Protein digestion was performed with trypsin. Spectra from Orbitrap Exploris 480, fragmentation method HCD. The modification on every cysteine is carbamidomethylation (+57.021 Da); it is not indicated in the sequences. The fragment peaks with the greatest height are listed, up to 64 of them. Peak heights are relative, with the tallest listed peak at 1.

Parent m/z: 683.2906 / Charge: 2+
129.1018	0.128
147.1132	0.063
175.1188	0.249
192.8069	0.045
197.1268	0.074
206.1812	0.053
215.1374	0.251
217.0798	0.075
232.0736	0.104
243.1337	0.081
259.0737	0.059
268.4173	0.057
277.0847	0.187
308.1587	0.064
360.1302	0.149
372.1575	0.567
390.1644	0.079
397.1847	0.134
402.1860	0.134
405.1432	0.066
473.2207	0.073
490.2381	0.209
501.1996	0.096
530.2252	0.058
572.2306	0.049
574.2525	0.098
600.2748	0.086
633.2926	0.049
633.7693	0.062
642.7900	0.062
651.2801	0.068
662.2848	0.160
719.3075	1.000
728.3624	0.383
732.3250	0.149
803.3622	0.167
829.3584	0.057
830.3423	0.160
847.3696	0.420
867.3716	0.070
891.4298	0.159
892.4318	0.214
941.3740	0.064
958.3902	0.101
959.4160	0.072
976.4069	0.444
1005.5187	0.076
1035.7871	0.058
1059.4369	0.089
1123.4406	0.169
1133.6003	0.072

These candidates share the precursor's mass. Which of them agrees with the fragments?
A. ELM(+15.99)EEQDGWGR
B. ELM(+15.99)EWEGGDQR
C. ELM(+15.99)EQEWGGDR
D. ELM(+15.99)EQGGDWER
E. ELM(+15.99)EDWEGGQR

Select D (ELM(+15.99)EQGGDWER).

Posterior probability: 0.99
Labelled peaks:
719.3075	y6
372.1575	b3-18
976.4069	y8
847.3696	y7
215.1374	a2
175.1188	y1
490.2381	y3
277.0847	int(M(+15.99)E)
1123.4406	y9
662.2848	y5
830.3423	y7-17
958.3902	y8-18
501.1996	b4-18
1059.4369	y9-64
243.1337	b2
390.1644	b3
405.1432	int(M(+15.99)EQ)
259.0737	int(M(+15.99)E-18)
829.3584	y7-18